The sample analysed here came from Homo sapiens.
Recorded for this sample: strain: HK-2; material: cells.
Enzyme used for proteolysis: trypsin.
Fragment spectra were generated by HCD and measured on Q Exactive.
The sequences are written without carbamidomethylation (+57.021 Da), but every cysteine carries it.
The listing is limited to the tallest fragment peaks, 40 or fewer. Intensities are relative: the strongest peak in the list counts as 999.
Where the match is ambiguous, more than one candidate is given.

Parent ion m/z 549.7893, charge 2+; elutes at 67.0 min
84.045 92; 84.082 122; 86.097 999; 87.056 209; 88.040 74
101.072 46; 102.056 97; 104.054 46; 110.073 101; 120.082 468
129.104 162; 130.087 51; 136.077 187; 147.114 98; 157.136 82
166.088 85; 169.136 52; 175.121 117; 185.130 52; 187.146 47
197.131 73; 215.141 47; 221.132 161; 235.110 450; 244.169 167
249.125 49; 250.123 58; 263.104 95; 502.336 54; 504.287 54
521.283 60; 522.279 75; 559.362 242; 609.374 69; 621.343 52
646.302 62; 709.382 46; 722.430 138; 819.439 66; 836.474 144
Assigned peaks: 175.121 is y1 +R; 502.336 is y4 +TLL; 559.362 is y5 +G; 722.430 is y6 +Y; 836.474 is y7 +N; 263.104 is b2 +DF; 819.439 is y7-NH3; 88.040 is a1; 235.110 is a2; 187.146 is internal TL-CO; 197.131 is internal TL-H2O; 215.141 is internal TL; 86.097 is Imm-L/I; 87.056 is Imm-N; 120.082 is Imm-F; 136.077 is Imm-Y
Possible peptides:
* DFNYGTLLR [very strong, 99%]
Elemental formula: C50H75N13O15
Matched intensity: 64%
Bond coverage: 5 of 8
Protein: Protein PBDC1 (PBDC1, Q9BVG4)
Species: Homo sapiens
Neutral mass: 1097.564 Da